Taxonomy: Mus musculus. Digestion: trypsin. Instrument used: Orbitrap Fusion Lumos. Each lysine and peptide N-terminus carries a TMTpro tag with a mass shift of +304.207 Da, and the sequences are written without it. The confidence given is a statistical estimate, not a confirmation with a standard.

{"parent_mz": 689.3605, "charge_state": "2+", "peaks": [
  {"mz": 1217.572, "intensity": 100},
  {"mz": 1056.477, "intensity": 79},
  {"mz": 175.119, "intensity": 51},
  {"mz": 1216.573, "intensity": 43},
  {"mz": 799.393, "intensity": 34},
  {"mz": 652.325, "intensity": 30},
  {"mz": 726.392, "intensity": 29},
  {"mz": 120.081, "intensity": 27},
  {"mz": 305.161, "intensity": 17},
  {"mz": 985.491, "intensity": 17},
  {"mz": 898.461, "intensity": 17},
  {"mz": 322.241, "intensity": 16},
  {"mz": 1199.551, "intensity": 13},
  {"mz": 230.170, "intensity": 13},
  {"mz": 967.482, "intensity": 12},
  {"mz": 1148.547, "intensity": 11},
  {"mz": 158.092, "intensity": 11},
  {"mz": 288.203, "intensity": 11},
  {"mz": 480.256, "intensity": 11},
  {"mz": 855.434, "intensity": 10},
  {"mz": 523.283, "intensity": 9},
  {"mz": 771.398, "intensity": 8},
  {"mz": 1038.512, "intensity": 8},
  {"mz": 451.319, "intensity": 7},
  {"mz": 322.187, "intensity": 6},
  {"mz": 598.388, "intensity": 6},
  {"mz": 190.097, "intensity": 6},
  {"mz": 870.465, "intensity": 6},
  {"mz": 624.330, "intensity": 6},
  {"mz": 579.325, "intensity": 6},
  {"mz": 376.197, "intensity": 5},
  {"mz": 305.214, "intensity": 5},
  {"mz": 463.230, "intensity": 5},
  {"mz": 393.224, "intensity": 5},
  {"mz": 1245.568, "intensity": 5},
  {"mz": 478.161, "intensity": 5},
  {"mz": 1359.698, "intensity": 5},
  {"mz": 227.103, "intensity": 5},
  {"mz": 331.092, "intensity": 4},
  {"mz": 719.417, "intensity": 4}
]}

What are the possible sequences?
W(diox)EFVSAFR
Probability: 0.90

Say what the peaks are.
y1 175.12, b3 799.39, b2 652.33, y6 726.39, imm F 120.08, y2-NH3 305.16, b5 985.49, b4 898.46, b5-H2O 967.48, y1-NH3 158.09, y4 480.26, y7 855.43, b1 523.28, a3 771.40, b6-H2O 1038.51, y2 322.19, a4 870.47, a2 624.33, y5 579.33, y3-NH3 376.20, intact tag 305.21, y4-NH3 463.23, y3 393.22

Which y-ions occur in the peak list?
y1, y2, y3, y4, y5, y6 and y7.